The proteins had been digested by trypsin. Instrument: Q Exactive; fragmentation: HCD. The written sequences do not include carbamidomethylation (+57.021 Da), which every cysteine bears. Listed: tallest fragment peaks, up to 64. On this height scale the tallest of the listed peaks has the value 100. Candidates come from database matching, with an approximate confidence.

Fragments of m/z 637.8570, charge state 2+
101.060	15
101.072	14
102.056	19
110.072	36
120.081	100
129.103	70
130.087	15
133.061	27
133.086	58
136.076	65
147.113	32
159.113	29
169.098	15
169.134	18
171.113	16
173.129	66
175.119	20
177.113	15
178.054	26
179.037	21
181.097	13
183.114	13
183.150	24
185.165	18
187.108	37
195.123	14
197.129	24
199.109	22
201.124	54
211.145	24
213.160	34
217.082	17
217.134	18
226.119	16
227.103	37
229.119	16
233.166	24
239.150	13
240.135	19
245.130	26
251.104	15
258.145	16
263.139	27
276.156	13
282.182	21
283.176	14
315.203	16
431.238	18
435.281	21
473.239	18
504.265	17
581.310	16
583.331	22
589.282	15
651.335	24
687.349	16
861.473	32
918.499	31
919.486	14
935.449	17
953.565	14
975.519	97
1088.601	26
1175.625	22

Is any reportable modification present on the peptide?
None.

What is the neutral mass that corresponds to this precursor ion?
First m/z − 1.00728, then × 2: 1273.699 Da.

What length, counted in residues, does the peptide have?
12 residues long.

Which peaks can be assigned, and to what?
y1 (147.113), y2 (276.156), y4 (504.265), y5 (651.335), y7 (861.473), y7(2+) (431.238), y8 (918.499), y9 (975.519), y10 (1088.601), y11 (1175.625), b2 (187.108), y1-H2O (129.103), y1-NH3 (130.087), y2-H2O (258.145), b2-H2O (169.098), b3-H2O (282.182), a2 (159.113), int PIFD (473.239), imm E (102.056), imm F (120.081)

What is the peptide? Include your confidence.
VSLGGPIFDIEK
Posterior probability: 99%